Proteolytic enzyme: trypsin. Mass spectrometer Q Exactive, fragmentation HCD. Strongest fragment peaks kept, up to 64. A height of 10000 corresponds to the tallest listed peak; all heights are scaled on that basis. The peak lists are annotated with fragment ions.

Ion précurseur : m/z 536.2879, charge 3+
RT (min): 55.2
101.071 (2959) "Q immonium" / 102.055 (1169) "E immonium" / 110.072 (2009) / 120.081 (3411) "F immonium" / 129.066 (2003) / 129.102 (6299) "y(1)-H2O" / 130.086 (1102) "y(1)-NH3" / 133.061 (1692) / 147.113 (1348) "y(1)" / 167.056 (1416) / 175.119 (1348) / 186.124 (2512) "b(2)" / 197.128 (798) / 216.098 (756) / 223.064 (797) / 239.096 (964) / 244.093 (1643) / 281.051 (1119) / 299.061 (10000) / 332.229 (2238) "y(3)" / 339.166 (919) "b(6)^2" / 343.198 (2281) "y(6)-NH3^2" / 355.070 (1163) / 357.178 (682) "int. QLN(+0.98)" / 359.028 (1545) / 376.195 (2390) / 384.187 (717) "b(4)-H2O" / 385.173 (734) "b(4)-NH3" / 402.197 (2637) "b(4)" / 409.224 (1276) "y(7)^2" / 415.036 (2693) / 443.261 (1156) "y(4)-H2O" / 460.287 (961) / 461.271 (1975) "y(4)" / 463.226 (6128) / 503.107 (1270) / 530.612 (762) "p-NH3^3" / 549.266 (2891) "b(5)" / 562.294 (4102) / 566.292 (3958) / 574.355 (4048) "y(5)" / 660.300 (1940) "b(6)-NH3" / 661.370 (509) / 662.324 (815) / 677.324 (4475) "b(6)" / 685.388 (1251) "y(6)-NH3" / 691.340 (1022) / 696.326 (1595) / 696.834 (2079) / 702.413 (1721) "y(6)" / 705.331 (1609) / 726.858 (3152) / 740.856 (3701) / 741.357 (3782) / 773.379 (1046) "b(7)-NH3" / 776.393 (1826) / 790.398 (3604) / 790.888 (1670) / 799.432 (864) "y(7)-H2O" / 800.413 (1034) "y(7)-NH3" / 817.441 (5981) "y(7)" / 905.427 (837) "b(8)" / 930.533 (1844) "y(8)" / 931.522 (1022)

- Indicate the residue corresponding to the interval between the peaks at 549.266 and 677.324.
  The interval measures 128.058 and matches glutamine (Q), residue mass 128.059.

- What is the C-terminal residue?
  K = lysine.

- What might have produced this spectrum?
  KGTDFQLN(+0.98)QLEGKK, firm

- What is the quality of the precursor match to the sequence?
  m/z calculated: 536.2860. Resulting error: +3.5 ppm.

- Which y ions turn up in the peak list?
  y1, y3, y4, y5, y6, y7 and y8.

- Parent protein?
  Serotransferrin (Tf, Q921I1), residues 122 to 135; number of other genes with the same peptide: 1.

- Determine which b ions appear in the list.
  b2, b4, b5, b6 and b8.